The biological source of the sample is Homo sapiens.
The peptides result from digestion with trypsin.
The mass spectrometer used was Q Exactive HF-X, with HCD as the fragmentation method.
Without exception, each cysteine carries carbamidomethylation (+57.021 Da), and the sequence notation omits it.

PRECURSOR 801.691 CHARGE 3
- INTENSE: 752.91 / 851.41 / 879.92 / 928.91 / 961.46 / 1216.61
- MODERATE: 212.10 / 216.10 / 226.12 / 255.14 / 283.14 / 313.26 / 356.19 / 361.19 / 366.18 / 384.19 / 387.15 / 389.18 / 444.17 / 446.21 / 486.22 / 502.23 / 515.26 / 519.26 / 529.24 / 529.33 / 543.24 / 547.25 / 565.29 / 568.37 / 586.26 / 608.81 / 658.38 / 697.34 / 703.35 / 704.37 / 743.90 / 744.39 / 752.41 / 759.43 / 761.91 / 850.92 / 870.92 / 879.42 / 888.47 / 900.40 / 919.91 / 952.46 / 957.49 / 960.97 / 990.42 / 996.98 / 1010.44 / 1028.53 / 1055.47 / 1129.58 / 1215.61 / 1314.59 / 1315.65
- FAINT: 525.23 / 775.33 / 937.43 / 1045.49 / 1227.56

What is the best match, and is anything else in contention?
TGGPAYGPSSDVSTAS[Phospho]ETESEK[Label:2H(4)]R[Label:13C(6)]
Confidence in the match: 99%

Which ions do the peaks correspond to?
313.26 (y2), 529.33 (y4), 658.38 (y5), 759.43 (y6), 888.47 (y7), 1055.47 (y8), 1227.56 (y10), 1314.59 (y11), 900.40 (y16^2), 928.91 (y17^2), 1010.44 (y18^2), 216.10 (b3), 384.19 (b5), 547.25 (b6), 990.42 (b11), 957.49 (y8-H3PO4), 1028.53 (y9-H3PO4), 1129.58 (y10-H3PO4), 565.29 (y10-H3PO4^2), 1216.61 (y11-H3PO4), 608.81 (y11-H3PO4^2), 851.41 (y16-H3PO4^2), 879.92 (y17-H3PO4^2), 919.91 (y17-H2O^2), 961.46 (y18-H3PO4^2), 996.98 (y19-H3PO4^2), 1045.49 (y20-H3PO4^2), 366.18 (b5-H2O), 529.24 (b6-H2O), 586.26 (b7-H2O), 356.19 (a5), 519.26 (a6), 212.10 (GGP internal), 226.12 (GPA internal), 283.14 (GGPA internal), 387.15 (PSSD internal), 389.18 (GPAY internal), 486.22 (PSSDV internal)

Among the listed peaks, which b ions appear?
b3, b5, b6 and b11.

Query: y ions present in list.
y2, y4, y5, y6, y7, y8, y10, y11, y16, y17 and y18.

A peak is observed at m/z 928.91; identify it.
m/z 928.91 is labelled y17^2, which refers to the last 17 residues (GPSSDVSTASETESEKR), charge 2+.

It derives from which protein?
RNA-binding protein FXR2 (FXR2, P51116), residues 438 to 460.